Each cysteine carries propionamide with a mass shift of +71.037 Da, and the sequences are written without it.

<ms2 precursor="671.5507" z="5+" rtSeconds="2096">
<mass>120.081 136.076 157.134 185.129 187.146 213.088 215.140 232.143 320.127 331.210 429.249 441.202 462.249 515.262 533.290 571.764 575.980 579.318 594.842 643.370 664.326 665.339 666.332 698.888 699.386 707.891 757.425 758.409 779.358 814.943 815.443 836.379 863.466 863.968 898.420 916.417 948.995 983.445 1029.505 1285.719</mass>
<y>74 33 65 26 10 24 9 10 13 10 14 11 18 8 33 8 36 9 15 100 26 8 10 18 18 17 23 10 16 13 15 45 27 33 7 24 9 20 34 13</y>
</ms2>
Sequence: ALYGADKVYDFTLGNPDVEPPAAFKEELRK, 90%
Elemental formula: C154H233N37O47 | Precursor error: +5.7 ppm | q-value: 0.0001 | Neutral mass: 3352.717 Da
Fragment annotation:
m/z 120.081: imm F
m/z 136.076: imm Y
m/z 157.134: a_2
m/z 185.129: b_2
m/z 213.088: internal PD
m/z 429.249: y_11+++
m/z 441.202: internal PDVE
m/z 575.980: y_15+++
m/z 594.842: y_10++
m/z 643.370: y_11++
m/z 698.888: y_12-H2O++
m/z 699.386: y_12-H2O++ iso1
m/z 707.891: y_12++
m/z 757.425: y_13++
m/z 814.943: y_14++
m/z 815.443: y_14++ iso1
m/z 863.466: y_15++
m/z 863.968: y_15++ iso1
m/z 948.995: y_17++
Probably co-isolated: TIYHAGDTGLFGDMAMVGR (3+), giving b_2 215.140, y_2 232.143, y_3 331.210, y_4 462.249, b_4 515.262, y_5 533.290, y_6 664.326, y_7 779.358, y_8 836.379, b_9 916.417, y_9 983.445, b_10 1029.505

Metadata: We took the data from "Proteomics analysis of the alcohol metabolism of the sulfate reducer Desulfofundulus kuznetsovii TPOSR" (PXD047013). Taxon: Desulfofundulus sp. TPOSR. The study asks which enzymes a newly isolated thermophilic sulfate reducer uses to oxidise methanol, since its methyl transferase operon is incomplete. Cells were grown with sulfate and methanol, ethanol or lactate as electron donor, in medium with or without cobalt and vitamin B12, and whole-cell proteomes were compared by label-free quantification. The proteins had been digested by trypsin. Peptides were fragmented with HCD and the spectra were recorded on Orbitrap Exploris 480.